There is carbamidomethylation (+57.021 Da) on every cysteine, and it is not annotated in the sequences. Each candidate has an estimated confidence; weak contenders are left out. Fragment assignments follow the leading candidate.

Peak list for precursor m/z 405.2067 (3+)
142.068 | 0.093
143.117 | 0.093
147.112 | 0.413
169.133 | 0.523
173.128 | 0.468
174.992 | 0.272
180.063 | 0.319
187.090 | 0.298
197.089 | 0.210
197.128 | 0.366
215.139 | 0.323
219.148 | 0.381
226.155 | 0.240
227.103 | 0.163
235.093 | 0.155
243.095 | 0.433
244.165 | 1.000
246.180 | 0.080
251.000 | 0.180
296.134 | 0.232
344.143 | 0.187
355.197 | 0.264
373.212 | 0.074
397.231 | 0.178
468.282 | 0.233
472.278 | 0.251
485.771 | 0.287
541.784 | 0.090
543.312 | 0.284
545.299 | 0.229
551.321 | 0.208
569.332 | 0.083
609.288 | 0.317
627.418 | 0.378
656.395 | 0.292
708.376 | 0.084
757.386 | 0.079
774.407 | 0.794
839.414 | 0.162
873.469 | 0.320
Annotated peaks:
y2: 244.165
y1: 147.112
y6: 656.395
y5: 543.312
y3-18: 355.197
y2-18: 226.155
y4-18: 468.282
int SAH: 296.134
y7^2: 397.231
a2: 235.093
y10^2: 541.784
y3: 373.212
Putative peptide: MMSAHLGIEPK
Estimated confidence: 99%
Mods: none | Elemental formula: C52H88N14O15S2 | Error: -1.0 ppm | Matched intensity: 31% | Cleavages seen: 7 of 10 | Taxon: Bdellovibrio bacteriovorus | Order not fixed by the main ion series: M2-A4, G7-I8

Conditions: Sample details: organism: Bdellovibrio bacteriovorus; material: cells; extract: whole cell extract; method: Q Exactive, HCD, 120 min gradient. The proteins had been digested by trypsin. Precursor fragmentation: HCD.